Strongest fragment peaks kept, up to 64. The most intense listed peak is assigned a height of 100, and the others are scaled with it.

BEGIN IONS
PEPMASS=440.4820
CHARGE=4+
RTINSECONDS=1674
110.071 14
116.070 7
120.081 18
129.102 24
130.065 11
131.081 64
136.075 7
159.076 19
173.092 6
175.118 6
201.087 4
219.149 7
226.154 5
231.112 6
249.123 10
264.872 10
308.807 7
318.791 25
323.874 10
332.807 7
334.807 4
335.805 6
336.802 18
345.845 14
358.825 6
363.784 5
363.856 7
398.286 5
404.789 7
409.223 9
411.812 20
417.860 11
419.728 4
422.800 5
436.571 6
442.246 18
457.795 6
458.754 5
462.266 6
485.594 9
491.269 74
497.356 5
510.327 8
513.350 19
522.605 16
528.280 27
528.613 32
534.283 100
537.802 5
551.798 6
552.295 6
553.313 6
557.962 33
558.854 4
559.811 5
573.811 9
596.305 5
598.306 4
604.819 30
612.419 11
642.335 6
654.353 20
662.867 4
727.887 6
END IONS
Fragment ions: {"120.081": "imm F", "131.081": "a2", "136.075": "imm Y", "159.076": "b2", "173.092": "internal-AE-CO", "175.118": "y1", "201.087": "internal-AE", "409.223": "y10+++", "419.728": "y7++", "442.246": "y11+++", "462.266": "y4", "491.269": "y12+++", "534.283": "y13+++", "553.313": "y9-NH3++", "557.962": "y14+++", "604.819": "y10-NH3++", "654.353": "y11-NH3++", "662.867": "y11++", "727.887": "y12-NH3++"}
First choice: SAEFVCKRGYRLSSR - very high, 99%
Calculated monoisotopic mass: 1757.8995 Da; Error: -0.4 ppm; Matched intensity: 50%; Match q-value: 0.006; Protein's organism: Homo sapiens; Measured neutral mass: 1757.899 Da; Residues whose order the peaks leave open: C6-R8, G9-R11, L12-S14

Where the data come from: The specimen is from Homo sapiens. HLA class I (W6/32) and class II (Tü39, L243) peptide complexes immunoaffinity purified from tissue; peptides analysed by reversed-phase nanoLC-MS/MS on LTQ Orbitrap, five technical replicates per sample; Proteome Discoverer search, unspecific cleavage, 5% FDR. Experimental condition: material: tumor tissue; clinical group: clear cell renal cell carcinoma; extract: HLA class II peptides (Tü39 and L243 immunoprecipitation). The peptides under study were measured in the absence of a protease digestion step. Which instrument and fragmentation? LTQ Orbitrap and HCD.